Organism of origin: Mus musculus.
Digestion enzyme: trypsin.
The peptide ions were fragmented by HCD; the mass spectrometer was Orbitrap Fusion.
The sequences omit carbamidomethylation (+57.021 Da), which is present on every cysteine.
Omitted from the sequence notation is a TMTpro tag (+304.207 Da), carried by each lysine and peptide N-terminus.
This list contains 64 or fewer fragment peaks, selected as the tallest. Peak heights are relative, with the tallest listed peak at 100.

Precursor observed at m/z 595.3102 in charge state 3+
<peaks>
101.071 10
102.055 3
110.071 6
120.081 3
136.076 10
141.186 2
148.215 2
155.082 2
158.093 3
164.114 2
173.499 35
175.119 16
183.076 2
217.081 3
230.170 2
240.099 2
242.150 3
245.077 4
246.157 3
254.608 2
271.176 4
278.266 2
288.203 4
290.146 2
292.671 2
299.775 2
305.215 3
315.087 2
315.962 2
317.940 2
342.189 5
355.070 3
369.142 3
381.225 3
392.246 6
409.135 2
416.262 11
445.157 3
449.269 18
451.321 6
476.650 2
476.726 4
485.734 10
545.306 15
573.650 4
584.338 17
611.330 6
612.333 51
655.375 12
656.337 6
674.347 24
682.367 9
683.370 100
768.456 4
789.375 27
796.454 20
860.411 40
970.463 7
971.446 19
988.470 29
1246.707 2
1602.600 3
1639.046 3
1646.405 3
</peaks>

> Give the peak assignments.
Imm-Q 101.071, Imm-E 102.055, Imm-Y 136.076, y1-NH3 158.093, y1 175.119, int. DE-CO 217.081, int. IQ 242.150, int. DE 245.077, y2-NH3 271.176, y2 288.203, cleaved tag 305.215, b1 392.246, y3 416.262, int. ADEE 445.157, b2 449.269, y8-H2O^2+ 485.734, y4 545.306, a3 584.338, b3 612.333, a4 655.375, y5-H2O 656.337, y5 674.347, b4 683.370, a5 768.456, y6 789.375, b5 796.454, y7 860.411, y8-H2O 970.463, y8-NH3 971.446, y8 988.470

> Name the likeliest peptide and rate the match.
* SGYAIQADEEQLR, probability 0.99

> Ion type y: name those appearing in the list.
y1, y2, y3, y4, y5, y6, y7 and y8.

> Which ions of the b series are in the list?
b1, b2, b3, b4 and b5.

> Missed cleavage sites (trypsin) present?
There are none.